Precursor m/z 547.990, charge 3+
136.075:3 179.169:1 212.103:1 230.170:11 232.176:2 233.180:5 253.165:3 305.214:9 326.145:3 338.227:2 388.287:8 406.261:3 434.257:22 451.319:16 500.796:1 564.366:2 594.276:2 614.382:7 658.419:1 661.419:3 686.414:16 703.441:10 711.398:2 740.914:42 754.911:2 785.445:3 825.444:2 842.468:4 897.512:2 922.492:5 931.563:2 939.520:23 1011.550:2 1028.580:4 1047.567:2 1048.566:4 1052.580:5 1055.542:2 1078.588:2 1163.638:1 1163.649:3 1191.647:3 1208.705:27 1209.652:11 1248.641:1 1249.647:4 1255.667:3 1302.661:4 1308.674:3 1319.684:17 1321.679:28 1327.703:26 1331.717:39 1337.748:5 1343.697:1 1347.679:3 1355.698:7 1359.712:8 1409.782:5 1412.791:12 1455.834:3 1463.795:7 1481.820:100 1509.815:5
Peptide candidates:
#1 (tmtpro)-EIRPGGNYK(tmtpro) (prob. 0.99)
Chemical formula: C61[13C]14H122N16[15N]4O20 | Matched intensity: 30% | Backbone bonds with an ion: 6 of 8 | Source protein: Titin (Ttn, A2ASS6) | Order taken from the database: I2-R3, G6-N7
Annotated peaks: 136.075 -> imm. Y | 212.103 -> int(PGG) | 305.214 -> cleaved tag | 326.145 -> int(PGGN) | 406.261 -> a1 | 434.257 -> b1 | 451.319 -> y1 | 614.382 -> y2 | 686.414 -> b3-NH3 | 703.441 -> b3 | 711.398 -> y3-NH3 | 785.445 -> y4 | 825.444 -> y5-NH3 | 842.468 -> y5 | 897.512 -> b6-NH3 | 922.492 -> y6-NH3 | 939.520 -> y6 | 1011.550 -> b7-NH3 | 1028.580 -> b7 | 1078.588 -> y7-NH3 | 1163.649 -> a8 | 1191.647 -> b8 | 1208.705 -> y8

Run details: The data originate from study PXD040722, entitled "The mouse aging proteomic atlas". Taxon: Mus musculus. Recorded for this sample: strain: C57BL/6J; genotype: wild type; mixed in run: ages 6, 15, 24 and 30 months. The peptides result from digestion with trypsin. Measurements were performed with Orbitrap Fusion Lumos as the instrument.